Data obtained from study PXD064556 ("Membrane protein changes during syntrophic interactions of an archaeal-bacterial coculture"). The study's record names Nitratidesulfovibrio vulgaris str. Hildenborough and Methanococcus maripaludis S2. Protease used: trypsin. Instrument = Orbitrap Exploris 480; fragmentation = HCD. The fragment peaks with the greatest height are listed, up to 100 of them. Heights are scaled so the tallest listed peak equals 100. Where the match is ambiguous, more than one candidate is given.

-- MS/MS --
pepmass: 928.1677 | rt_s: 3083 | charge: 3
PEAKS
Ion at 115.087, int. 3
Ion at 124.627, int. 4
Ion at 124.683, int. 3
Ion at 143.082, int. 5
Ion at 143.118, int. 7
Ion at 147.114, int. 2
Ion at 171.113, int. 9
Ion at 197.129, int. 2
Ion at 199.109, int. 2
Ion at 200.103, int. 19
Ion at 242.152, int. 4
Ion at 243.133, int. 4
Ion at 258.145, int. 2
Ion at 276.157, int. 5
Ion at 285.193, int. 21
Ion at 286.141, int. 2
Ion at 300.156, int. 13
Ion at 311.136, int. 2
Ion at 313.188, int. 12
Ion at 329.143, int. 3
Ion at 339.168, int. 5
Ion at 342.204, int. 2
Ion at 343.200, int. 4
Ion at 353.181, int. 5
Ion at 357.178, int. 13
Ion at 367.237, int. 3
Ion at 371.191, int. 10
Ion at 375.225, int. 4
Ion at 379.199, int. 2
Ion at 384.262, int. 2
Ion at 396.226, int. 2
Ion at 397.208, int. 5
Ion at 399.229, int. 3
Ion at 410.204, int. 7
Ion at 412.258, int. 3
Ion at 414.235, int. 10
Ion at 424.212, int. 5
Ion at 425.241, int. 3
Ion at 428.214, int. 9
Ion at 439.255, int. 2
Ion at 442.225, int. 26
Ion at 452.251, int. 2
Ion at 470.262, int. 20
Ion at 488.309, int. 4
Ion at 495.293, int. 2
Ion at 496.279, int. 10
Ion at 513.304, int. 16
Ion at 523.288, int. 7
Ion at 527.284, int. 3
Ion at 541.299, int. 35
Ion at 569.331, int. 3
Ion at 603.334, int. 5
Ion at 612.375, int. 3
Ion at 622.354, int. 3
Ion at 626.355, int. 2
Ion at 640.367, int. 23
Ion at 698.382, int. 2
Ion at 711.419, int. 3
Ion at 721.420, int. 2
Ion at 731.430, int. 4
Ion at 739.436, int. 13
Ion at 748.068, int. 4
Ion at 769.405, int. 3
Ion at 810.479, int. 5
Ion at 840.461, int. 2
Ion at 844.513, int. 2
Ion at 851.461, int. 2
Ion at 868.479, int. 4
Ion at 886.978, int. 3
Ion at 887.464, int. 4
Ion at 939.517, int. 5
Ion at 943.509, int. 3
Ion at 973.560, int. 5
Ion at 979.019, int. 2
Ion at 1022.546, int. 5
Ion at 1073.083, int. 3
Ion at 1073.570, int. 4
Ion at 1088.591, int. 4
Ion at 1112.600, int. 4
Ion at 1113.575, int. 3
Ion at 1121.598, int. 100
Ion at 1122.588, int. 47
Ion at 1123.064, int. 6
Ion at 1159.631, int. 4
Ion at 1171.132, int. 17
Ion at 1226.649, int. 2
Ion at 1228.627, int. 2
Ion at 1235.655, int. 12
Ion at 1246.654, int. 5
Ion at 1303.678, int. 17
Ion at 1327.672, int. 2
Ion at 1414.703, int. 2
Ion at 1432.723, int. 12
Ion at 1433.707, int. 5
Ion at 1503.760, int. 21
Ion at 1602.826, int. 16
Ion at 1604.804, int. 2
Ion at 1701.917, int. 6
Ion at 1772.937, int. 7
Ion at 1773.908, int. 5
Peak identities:
  115.087 a2+
  143.082 b2+
  143.118 int. GL-CO
  147.114 y1+
  171.113 int. GL
  197.129 int. VP
  199.109 int. PT
  200.103 b3+
  242.152 int. AGL
  243.133 int. LE
  258.145 y2-H2O+
  276.157 y2+
  285.193 a4+
  286.141 int. PTS
  300.156 int. GLE
  313.188 b4+
  342.204 int. LEV
  343.200 int. SAIA
  357.178 int. PTSA
  371.191 int. AGLE
  375.225 y3+
  414.235 a5+
  439.255 int. LEVP
  442.225 b5+
  470.262 int. PTSAI
  488.309 y4+
  513.304 a6+
  523.288 b6-H2O+
  541.299 b6+
  603.334 y5+
  731.430 y6+
  844.513 y7+
  851.461 y16++
  886.978 y17++
  943.509 y18++
  973.560 y8+
  979.019 y19++
  1022.546 y20++
  1073.083 y21++
  1088.591 y9+
  1112.600 y22-H2O++
  1121.598 y22++
  1159.631 y10+
  1171.132 y23++
  1226.649 y24-H2O++
  1235.655 y24++
  1246.654 y11+
  1303.678 y12+
  1414.703 y13-H2O+
  1432.723 y13+
  1503.760 y14+
  1602.826 y15+
  1701.917 y16+
  1772.937 y17+
Possible sequences:
#1 AAGLEVPTSAIAVVAEGSADELKDLVEK, probability 0.99
Theoretical neutral mass: 2781.4648 Da; Precursor mass error: +5.9 ppm; Bond coverage: 26 of 27; Protein: Large ribosomal subunit protein eL8 (rpl7ae, P62426); Residues: 84-111; Measured neutral mass: 2781.481 Da; Residues the ladder does not order: none